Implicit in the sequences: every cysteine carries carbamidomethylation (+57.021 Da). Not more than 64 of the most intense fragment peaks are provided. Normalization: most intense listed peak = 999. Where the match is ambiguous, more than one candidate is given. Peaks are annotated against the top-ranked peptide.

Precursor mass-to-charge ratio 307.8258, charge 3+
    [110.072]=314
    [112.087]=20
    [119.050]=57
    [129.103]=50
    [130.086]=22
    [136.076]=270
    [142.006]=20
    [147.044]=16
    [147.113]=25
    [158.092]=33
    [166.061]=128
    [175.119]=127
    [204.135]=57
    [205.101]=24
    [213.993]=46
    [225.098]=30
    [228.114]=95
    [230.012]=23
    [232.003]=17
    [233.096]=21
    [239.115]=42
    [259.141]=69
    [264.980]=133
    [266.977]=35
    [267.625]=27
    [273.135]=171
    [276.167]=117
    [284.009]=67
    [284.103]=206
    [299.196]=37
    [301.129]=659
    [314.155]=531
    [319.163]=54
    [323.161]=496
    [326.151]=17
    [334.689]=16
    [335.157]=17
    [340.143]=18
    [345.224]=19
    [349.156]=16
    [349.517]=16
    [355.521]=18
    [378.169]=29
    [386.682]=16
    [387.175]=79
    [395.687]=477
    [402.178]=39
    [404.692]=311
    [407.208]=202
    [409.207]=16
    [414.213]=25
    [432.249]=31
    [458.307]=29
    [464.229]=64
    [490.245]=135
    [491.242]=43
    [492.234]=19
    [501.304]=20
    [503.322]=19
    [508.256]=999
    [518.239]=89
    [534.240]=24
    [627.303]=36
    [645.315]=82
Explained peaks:
110.072,H immonium
112.087,R-NH3 immonium
136.076,Y immonium
158.092,y1-NH3
175.119,y1
205.101,int. TM-CO
233.096,int. TM
239.115,int. HT
273.135,int. YH-CO
276.167,y2
301.129,int. YH
314.155,y5-H2O^2
323.161,y5^2
395.687,y6-H2O^2
402.178,int. YHT
404.692,y6^2
407.208,y3
414.213,b3
490.245,y4-H2O
508.256,y4
627.303,y5-H2O
645.315,y5
Putative peptide: LYHTMTR (almost certain)
Formula: C40H64N12O11S | Intensity explained: 74% | Source protein: tRNA wybutosine-synthesizing protein 4 (LCMT2, O60294) | Observed mass: 920.456 Da | Residues the ladder does not order: none

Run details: The material is from Homo sapiens. Digestion of the proteins employed trypsin. The experiment used HCD for fragmentation.